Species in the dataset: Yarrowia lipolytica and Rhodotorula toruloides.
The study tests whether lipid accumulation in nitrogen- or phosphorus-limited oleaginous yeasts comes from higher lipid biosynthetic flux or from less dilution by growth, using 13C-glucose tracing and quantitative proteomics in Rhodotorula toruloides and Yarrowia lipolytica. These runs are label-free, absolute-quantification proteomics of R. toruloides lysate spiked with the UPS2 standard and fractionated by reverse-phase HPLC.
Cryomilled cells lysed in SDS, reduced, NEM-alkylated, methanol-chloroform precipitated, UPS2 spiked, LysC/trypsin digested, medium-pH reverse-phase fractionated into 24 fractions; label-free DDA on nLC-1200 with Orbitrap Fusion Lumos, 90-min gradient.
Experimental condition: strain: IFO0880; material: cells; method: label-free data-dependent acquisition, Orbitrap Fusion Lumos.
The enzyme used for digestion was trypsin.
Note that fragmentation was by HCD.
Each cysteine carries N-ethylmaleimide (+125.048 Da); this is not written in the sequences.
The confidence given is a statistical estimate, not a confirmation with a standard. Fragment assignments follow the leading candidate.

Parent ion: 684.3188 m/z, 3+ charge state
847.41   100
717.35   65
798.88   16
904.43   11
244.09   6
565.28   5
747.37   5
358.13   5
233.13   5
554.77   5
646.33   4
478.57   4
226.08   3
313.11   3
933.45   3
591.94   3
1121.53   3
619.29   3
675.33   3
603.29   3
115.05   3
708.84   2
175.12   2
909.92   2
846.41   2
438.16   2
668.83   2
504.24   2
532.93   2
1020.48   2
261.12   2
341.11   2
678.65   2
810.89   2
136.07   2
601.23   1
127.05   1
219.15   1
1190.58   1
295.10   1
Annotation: b2 115.05 | immonium Y 136.07 | y1 175.12 | b3-H2O 226.08 | internal-PY-CO 233.13 | b3 244.09 | internal-PY 261.12 | b4-NH3 341.11 | b4 358.13 | b5-NH3 438.16 | y4 504.24 | y9^2 554.77 | b6-NH3 601.23 | y15^3 603.29 | y10^2 619.29 | y11^2 668.83 | precursor-NH3^3 678.65 | y12-NH3^2 708.84 | y12^2 717.35 | y13^2 798.88 | y14^2 847.41 | y15^2 904.43
Likeliest peptide: GGENPYPVEGIYRDEAER
Confidence in the match: confident, 99%
Close rivals: none close
PTMs: none; Share of listed intensity explained: 83%; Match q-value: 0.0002; Precursor neutral mass: 2049.935 Da; Order not fixed by the main ion series: G10-D14, E15-E17